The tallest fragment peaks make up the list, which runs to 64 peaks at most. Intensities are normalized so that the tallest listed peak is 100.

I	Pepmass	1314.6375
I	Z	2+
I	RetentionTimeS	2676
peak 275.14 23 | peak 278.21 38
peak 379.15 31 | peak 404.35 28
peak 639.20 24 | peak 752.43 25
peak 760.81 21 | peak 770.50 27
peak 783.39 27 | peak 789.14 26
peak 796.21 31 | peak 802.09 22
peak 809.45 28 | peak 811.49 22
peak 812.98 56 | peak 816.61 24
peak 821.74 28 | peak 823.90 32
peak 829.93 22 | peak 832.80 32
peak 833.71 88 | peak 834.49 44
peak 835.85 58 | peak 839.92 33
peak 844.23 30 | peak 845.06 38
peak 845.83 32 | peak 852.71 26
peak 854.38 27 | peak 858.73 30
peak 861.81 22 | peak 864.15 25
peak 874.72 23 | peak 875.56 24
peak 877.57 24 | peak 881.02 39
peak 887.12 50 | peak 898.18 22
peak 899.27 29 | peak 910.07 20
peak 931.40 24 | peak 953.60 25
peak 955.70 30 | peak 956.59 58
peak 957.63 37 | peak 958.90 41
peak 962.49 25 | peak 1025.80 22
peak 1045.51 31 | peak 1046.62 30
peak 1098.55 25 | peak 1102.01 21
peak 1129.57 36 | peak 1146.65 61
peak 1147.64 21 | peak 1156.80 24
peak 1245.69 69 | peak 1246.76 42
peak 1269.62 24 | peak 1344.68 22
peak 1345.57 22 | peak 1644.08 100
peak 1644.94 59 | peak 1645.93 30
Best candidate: NYTYNLSNQWVVTGGANQTIEAGK (firm)
Modified residues: none; Chemical formula: C115H174N32O39; Theoretical neutral mass: 2627.2616 Da; Intensity explained: 26%; Protein match: Major tropism determinant N-terminal domain-containing protein (Ccel_1095, B8HZV4); Protein positions: 246-269; Organism: Ruminiclostridium cellulolyticum; Neutral mass: 2627.260 Da
Labelled peaks:
275.14 → y(3)
404.35 → y(4)
931.40 → y(9)
1045.51 → y(11)
1146.65 → y(12)
1245.69 → y(13)
1344.68 → y(14)
829.93 → y(16)++
887.12 → y(17)++
278.21 → b(2)
379.15 → b(3)
1098.55 → b(9)
639.20 → b(5)-NH3
752.43 → b(6)-NH3
1147.64 → y(12) isotope
1246.76 → y(13) isotope
1345.57 → y(14) isotope

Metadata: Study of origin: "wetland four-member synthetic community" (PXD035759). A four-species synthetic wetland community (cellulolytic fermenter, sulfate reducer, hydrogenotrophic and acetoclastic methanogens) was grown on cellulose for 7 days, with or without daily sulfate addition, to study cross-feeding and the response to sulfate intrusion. Sample conditions: organism: Ruminiclostridium cellulolyticum + Desulfovibrio vulgaris + Methanospirillum hungatei + Methanosaeta concilii; strain: H10 + Hildenborough + JF-1 + GP6; material: cells (quad-culture cell pellet); medium: modified VM medium with 10 g/L cellulose. Cleavage enzyme: trypsin. Tandem mass spectra were obtained on LTQ Orbitrap Elite by means of HCD fragmentation. Fragment masses are of low resolution, good to about 0.5 m/z.